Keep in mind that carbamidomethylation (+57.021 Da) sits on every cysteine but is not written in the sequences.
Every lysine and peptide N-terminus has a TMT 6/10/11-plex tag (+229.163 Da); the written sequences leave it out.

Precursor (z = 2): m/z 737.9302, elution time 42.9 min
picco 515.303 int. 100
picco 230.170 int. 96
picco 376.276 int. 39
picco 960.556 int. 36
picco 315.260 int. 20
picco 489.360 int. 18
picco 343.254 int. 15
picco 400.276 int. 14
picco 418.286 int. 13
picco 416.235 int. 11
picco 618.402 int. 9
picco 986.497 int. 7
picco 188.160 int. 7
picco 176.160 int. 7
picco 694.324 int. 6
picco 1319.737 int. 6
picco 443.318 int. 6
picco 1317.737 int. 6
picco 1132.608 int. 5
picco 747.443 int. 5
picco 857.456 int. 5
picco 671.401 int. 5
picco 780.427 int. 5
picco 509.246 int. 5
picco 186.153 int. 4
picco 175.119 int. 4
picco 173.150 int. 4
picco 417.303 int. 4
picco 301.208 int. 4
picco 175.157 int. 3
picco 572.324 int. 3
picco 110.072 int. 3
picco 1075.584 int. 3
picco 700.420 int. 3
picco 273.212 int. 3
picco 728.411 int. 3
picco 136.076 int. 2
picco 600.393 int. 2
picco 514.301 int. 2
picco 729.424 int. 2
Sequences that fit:
  IGN[+0.9840]GGVEEIK (confident)
Mods: deamidation on N3 | Molecular formula: C59[13C]8H113N13[15N]2O21 | Calculated monoisotopic mass: 1473.8445 Da | Error: +0.9 ppm | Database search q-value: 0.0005 | Protein: Serine/threonine-protein kinase 38-like (Stk38l, Q7TSE6) | Protein positions: 369-378 | Observed mass: 1473.846 Da
Matched peaks: cleaved tag (230.17) | a1 (315.26) | b1 (343.25) | y1 (376.28) | b2 (400.28) | y2 (489.36) | b3 (515.30) | b4 (572.32) | y3-18 (600.39) | y3 (618.40) | a6 (700.42) | b6 (728.41) | y4 (747.44) | b7 (857.46) | y7 (960.56) | b8 (986.50) | y8 (1075.58) | y9 (1132.61)

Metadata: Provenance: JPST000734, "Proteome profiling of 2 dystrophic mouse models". The biological source of the sample is Mus musculus. Sample conditions: strain: C57BL/6 background; material: tibialis anterior muscle; health: mixed: healthy and Duchenne muscular dystrophy models; multiplexed genotypes: wild type, mdx, mdx52 (3 mice each); fraction: IEF fraction 14. The peptides result from digestion with trypsin. Measured on Q Exactive (HCD).